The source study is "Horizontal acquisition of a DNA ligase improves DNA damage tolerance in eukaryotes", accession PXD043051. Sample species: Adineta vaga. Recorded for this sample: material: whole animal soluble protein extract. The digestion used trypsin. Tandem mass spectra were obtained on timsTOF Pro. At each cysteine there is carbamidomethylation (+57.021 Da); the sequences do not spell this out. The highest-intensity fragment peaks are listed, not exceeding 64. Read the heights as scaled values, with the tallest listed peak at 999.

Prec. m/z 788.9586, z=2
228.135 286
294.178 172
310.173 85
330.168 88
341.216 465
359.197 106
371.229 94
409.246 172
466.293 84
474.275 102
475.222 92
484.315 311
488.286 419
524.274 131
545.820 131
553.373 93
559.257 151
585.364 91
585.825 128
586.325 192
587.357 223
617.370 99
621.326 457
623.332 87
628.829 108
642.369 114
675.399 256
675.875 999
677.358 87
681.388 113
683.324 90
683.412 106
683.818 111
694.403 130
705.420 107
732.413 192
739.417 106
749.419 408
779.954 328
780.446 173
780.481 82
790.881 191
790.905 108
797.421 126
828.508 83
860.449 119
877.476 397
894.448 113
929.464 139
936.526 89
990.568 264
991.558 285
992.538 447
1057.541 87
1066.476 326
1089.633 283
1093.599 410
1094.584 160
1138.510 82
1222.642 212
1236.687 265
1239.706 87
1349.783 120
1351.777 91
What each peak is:
| m/z | ion |
|---|---|
| 228.135 | b2 |
| 310.173 | y2 |
| 341.216 | b3 |
| 409.246 | y3 |
| 475.222 | int(PDVY) |
| 488.286 | b4 |
| 524.274 | y4 |
| 587.357 | b5 |
| 621.326 | y5 |
| 675.399 | y11^2+ |
| 683.412 | b6-NH3 |
| 749.419 | y6 |
| 779.954 | parent-H2O^2+ |
| 780.446 | parent-NH3^2+ |
| 828.508 | b7 |
| 860.449 | y7-NH3 |
| 877.476 | y7 |
| 990.568 | y8 |
| 1089.633 | y9 |
| 1236.687 | y10 |
| 1349.783 | y11 |
Potential peptides:
  NILFVIQKPDVYK 0.99
Elemental formula: C76H121N17O19; Monoisotopic mass: 1575.9025 Da; Matched intensity: 42%; Bonds covered: 10 of 12; Measured neutral mass: 1575.903 Da; Stretches of unproven order: N1-I2, Y12-K13